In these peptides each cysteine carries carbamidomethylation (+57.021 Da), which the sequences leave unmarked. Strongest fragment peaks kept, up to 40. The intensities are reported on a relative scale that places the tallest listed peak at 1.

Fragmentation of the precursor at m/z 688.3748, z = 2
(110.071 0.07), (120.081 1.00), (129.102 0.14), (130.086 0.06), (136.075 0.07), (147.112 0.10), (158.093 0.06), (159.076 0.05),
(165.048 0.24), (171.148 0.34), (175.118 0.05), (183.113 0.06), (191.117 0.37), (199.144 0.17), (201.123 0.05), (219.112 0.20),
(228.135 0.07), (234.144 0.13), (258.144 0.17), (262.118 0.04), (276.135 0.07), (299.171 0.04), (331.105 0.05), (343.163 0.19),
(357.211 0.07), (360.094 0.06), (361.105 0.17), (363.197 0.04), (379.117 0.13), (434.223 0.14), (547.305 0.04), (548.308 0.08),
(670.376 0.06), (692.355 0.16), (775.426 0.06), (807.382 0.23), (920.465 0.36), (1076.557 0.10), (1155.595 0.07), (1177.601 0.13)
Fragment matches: y1+ +R 175.12 | y3+ +TS 363.20 | y6+ +SLE 692.36 | y7+ +D 807.38 | y8+ +L 920.47 | y10+ +GV 1076.56 | y11+ +T 1177.60 | b2+ +VV 199.14 | b4+ +TG 357.21 | y1-NH3+ 158.09 | a2+ 171.15 | int VTG 258.14
Candidate sequences:
* VVTGVLDSLETSR (confidence 99%)
Modifications: none
Formula: C58H102N16O22
Monoisotopic mass: 1374.7355 Da
Share of listed intensity explained: 33%
Bond coverage: 8 of 12
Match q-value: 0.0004
Protein match: ATP-binding cassette family ATPase (DASC09_045850, A0AAV5QRS6)
Location: 54-66
Precursor neutral mass: 1374.735 Da
Order not fixed by the main ion series: S8-E10, T11-S12

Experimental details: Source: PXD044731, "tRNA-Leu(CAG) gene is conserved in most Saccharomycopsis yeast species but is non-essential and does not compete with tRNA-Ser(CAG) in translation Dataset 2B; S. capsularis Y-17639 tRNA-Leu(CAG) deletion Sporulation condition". Origin (species): Saccharomycopsis capsularis. The study asks whether the conserved tRNA-Leu(CAG) gene in Saccharomycopsis yeasts, which translate CUG as serine, contributes to translation, particularly during sporulation. This dataset covers a tRNA-Leu(CAG) deletion strain of S. capsularis grown under sporulation conditions, analysed by shotgun proteomics to check how CUG codons are translated. Recorded for this sample: strain: NRRL Y-17639; genotype: tRNA-Leu(CAG) deletion; material: cells; treatment: sporulation condition; medium: YM agar; time: 24 days at 25 °C. The proteins were cleaved with trypsin. Analysis was carried out on Q Exactive. The software merged each recognised isotope cluster into one peak at charge 1.